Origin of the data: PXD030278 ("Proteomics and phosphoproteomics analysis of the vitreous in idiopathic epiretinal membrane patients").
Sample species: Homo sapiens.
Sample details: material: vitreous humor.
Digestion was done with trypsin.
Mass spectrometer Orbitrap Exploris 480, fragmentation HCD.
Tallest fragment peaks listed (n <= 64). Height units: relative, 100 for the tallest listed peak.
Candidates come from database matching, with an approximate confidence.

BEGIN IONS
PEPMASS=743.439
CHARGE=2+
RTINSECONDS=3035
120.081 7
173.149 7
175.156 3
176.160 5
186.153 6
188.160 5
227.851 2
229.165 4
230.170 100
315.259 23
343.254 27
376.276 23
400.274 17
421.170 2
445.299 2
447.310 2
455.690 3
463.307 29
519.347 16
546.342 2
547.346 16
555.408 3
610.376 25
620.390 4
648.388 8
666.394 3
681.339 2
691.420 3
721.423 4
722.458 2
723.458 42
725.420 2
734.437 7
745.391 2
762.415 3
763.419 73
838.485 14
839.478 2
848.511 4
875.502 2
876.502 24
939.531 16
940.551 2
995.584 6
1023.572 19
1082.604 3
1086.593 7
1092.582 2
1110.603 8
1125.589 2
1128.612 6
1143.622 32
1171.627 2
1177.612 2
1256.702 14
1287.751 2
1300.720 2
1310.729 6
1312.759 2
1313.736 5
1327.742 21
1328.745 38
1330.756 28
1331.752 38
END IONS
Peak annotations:
* 230.170 = tag ion
* 763.419 = b5
* 723.458 = y4
* 1143.622 = y8
* 463.307 = y2
* 343.254 = b1
* 610.376 = y3
* 876.502 = b6
* 315.259 = a1
* 376.276 = y1
* 1023.572 = b7
* 400.274 = b2
* 939.531 = y6
* 519.347 = a3
* 547.346 = b3
* 838.485 = y5
* 648.388 = b4
* 1110.603 = b8
* 734.437 = p-18(2+)
* 1086.593 = y7
* 120.081 = F immonium
* 848.511 = a6
* 1082.604 = a8
* 1092.582 = b8-18
* 421.170 = int GFTD
* 445.299 = y2-18
Top candidate: (+229.16)-LGFTDLFSK(+229.16), probability 0.99
Modified residues: a TMT 6/10/11-plex tag on the N-terminus and a TMT 6/10/11-plex tag on K9 | Theoretical neutral mass: 1484.8645 Da | Intensity explained: 69% | Backbone bonds with an ion: 8 of 8 | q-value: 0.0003 | From protein: Kallistatin (SERPINA4, P29622) | Organism: Homo sapiens